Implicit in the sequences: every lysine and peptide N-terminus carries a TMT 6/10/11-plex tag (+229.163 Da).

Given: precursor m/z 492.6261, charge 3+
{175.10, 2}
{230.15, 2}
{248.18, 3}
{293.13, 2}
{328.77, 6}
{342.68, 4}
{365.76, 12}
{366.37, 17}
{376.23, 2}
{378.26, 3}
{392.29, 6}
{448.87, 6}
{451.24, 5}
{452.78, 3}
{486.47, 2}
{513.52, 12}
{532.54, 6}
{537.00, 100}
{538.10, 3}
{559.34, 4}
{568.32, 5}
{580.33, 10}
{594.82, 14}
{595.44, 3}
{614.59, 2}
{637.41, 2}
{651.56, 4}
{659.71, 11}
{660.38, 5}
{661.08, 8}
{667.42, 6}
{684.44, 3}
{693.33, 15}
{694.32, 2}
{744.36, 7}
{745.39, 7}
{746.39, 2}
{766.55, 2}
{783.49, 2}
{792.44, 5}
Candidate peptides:
1. RAAGVVLEM[+31.9898]IR: 0.90
Modified residues: dioxidation on M9 | Calculated mass: 1474.8493 Da | Precursor mass error: +4.9 ppm | Intensity explained: 64% | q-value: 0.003 | Protein match: RuvB-like 2 (RUVBL2, Q9Y230) | Location: 54-64 | Species: Homo sapiens | Order not fixed by the main ion series: R1-V5
Matched peaks:
mz,ion
175.10,y1+
451.24,y3+
580.33,y4+
693.33,y5+
792.44,y6+
684.44,b5+
342.68,b5++
783.49,b6+
392.29,b6++
448.87,b7++
513.52,b8++
594.82,b9++
651.56,b10++
537.00,y10-H2O++
568.32,b4-NH3+
667.42,b5-NH3+
694.32,y5+ 13C

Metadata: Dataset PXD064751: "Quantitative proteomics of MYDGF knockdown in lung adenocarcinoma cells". Organism of origin: Homo sapiens. Proteins were cut into peptides with trypsin. The mass spectrometer used was Orbitrap Fusion Lumos, with CID as the fragmentation method. Low-resolution MS/MS; allow 0.5 m/z on fragment masses.